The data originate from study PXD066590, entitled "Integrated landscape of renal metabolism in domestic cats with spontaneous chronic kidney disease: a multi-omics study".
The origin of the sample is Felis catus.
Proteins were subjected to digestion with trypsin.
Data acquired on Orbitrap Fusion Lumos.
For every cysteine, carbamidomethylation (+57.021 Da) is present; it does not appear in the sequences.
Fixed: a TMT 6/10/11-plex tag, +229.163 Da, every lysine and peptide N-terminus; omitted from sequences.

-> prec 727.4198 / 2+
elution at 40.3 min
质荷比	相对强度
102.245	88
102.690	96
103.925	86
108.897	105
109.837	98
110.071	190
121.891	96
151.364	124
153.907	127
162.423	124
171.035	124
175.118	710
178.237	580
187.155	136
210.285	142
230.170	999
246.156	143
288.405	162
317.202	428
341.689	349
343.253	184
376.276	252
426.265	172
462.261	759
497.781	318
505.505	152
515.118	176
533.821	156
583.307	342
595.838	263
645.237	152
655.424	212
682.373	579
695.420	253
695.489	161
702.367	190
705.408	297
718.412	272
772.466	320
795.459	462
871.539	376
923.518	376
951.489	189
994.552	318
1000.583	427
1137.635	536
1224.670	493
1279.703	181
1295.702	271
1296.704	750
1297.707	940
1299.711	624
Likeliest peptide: SHEVIQALTAR (99%)
Modifications: only the fixed ones
Calculated mass: 1452.8252 Da
Mass error: -0.1 ppm
Explained intensity: 51%
Bond coverage: 9 of 10
Source protein: N-acetylglucosamine-6-phosphate deacetylase (GTPBP3, A0ABI7WKQ7)
Position in protein: 364-374
Taxon: Felis catus
Measured neutral mass: 1452.825 Da
Explained peaks: 110.071 -> immonium H | 175.118 -> y1 | 230.170 -> cleaved tag | 246.156 -> y2 | 317.202 -> b1 | 426.265 -> a2 | 462.261 -> b6²⁺ | 497.781 -> b7²⁺ | 583.307 -> b3 | 595.838 -> b9-H2O²⁺ | 682.373 -> b4 | 718.412 -> precursor-H2O²⁺ | 772.466 -> y7 | 795.459 -> b5 | 871.539 -> y8 | 923.518 -> b6 | 994.552 -> b7 | 1000.583 -> y9 | 1137.635 -> y10 | 1279.703 -> b10